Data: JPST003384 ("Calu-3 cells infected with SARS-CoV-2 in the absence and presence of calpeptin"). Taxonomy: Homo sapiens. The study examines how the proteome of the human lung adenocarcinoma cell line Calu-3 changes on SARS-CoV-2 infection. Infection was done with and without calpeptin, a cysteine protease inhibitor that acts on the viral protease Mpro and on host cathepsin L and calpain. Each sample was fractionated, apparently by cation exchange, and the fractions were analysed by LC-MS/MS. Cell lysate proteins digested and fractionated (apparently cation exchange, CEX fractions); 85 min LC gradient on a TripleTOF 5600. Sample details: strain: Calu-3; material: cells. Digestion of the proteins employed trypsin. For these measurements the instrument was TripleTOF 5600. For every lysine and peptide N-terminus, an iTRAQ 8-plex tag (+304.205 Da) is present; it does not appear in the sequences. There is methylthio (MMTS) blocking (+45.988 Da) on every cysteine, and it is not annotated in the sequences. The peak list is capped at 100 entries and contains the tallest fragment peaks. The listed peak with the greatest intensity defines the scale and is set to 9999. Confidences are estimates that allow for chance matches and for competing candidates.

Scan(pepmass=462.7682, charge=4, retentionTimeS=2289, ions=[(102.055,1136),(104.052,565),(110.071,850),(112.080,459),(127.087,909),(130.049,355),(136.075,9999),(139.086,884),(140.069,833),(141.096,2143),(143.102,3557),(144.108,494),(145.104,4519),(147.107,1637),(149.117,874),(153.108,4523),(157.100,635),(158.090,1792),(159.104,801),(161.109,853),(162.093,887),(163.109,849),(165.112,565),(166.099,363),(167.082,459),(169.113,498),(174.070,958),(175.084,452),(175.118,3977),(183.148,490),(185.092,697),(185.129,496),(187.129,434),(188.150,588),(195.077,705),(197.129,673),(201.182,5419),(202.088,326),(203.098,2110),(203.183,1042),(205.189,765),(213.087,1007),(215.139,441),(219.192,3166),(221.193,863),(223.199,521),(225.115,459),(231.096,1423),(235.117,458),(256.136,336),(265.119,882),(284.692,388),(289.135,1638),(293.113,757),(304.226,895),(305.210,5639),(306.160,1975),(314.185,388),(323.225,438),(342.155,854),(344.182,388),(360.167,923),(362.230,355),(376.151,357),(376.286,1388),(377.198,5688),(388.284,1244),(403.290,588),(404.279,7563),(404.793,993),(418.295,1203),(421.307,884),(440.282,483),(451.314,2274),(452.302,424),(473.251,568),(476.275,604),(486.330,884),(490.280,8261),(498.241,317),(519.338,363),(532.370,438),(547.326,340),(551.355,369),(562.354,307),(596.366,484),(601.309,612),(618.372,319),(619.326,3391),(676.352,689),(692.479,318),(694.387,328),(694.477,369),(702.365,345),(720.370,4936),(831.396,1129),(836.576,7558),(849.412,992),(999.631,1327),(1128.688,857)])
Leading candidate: VKYETELAMR (high)
Elemental formula: C68[13C]14H138N20[15N]2O23S
Calculated mass: 1847.0436 Da
Precursor error: +0.0 ppm
Intensity explained: 54%
Bonds covered: 9 of 9
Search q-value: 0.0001
Measured neutral mass: 1847.044 Da
Residues whose order the peaks leave open: none
Matched peaks:
m/z 136.075: Imm-Y
m/z 490.280: y4+
m/z 404.279: b1+
m/z 836.576: b2+
m/z 377.198: y3+
m/z 305.210: tag ion
m/z 720.370: y6+
m/z 175.118: y1+
m/z 619.326: y5+
m/z 306.160: y2+
m/z 158.090: y1-NH3+
m/z 289.135: y2-NH3+
m/z 231.096: ET internal
m/z 376.286: a1+
m/z 999.631: b3+
m/z 102.055: Imm-E
m/z 831.396: y7-H2O+
m/z 213.087: ET-H2O internal
m/z 849.412: y7+
m/z 360.167: y3-NH3+
m/z 265.119: YE-CO internal
m/z 1128.688: b4+
m/z 293.113: YE internal
m/z 601.309: y5-H2O+
m/z 473.251: y4-NH3+
m/z 104.052: Imm-M
m/z 185.129: LA internal
m/z 596.366: KY internal
m/z 344.182: TEL internal
m/z 702.365: y6-H2O+